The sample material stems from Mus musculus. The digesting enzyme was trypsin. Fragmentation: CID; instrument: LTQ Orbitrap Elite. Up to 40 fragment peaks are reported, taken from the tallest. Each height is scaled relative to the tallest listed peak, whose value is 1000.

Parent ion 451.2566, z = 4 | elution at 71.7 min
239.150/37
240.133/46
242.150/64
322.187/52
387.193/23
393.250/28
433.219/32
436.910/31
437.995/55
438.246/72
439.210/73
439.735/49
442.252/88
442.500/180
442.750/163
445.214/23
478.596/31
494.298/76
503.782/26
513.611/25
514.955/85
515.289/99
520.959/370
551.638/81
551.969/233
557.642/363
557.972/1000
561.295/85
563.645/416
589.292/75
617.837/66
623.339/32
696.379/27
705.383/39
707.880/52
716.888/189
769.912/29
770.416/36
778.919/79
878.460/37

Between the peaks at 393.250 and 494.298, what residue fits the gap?
Measured gap 101.048 versus residue mass 101.048: a match to threonine (T).

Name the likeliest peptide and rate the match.
IQKPTLDKPSAETFVK (near certain)

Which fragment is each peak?
393.25 y(3), 494.30 y(4), 623.34 y(5), 878.46 y(8), 439.74 y(8)++, 503.78 y(9)++, 561.30 y(10)++, 617.84 y(11)++, 716.89 y(13)++, 520.96 y(14)+++, 563.65 y(15)+++, 242.15 b(2), 436.91 b(12)+++, 705.38 b(13)++, 778.92 b(14)++, 707.88 y(13)-H2O++, 696.38 b(13)-H2O++, 769.91 b(14)-H2O++, 770.42 b(14)-H2O++ iso1

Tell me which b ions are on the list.
b2, b12, b13 and b14.

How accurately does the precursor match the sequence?
By calculation the m/z is 451.2569, which means an error of -0.7 ppm.

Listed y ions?
y3, y4, y5, y8, y9, y10, y11, y13, y14 and y15.